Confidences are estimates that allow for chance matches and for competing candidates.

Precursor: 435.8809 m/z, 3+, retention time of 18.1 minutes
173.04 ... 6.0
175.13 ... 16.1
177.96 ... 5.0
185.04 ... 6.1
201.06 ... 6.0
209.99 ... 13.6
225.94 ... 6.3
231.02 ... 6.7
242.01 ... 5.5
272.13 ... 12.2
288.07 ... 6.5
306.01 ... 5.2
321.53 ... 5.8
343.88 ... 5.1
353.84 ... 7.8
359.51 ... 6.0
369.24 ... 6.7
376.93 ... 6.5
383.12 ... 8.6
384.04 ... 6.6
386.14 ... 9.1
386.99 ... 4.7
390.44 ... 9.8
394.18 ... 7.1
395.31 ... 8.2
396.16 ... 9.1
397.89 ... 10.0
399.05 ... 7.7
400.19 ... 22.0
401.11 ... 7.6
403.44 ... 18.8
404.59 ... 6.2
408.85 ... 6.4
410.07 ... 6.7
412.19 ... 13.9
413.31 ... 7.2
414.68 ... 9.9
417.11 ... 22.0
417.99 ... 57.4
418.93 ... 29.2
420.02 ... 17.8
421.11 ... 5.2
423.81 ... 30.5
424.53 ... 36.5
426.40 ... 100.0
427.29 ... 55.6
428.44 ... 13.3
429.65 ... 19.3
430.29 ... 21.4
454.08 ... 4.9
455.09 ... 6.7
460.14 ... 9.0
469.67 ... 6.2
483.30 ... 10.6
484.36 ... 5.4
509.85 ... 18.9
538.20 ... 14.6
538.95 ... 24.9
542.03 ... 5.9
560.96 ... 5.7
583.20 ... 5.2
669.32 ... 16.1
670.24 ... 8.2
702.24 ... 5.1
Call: DDGPRPGQGGPPR [very strong, 99%]
PTMs: none
Formula: C53H84N20O19
Theoretical neutral mass: 1304.6222 Da
Precursor mass error: -1.0 ppm
Share of listed intensity explained: 31%
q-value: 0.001
Measured neutral mass: 1304.621 Da
Marked peaks: y1 175.13, b2 231.02, y2 272.13, b3 288.07, y3 369.24, y8++ 383.12, y12+++ 397.89, b8-H2O++ 403.44, b8++ 412.19, y4 426.40, precursor-H2O+++ 430.29, y5 483.30, y10++ 509.85, y11++ 538.20

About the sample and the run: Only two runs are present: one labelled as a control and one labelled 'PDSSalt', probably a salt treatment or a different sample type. Protease for the digest: trypsin. Fragmentation = CID. Fragment tolerance: 0.5 m/z.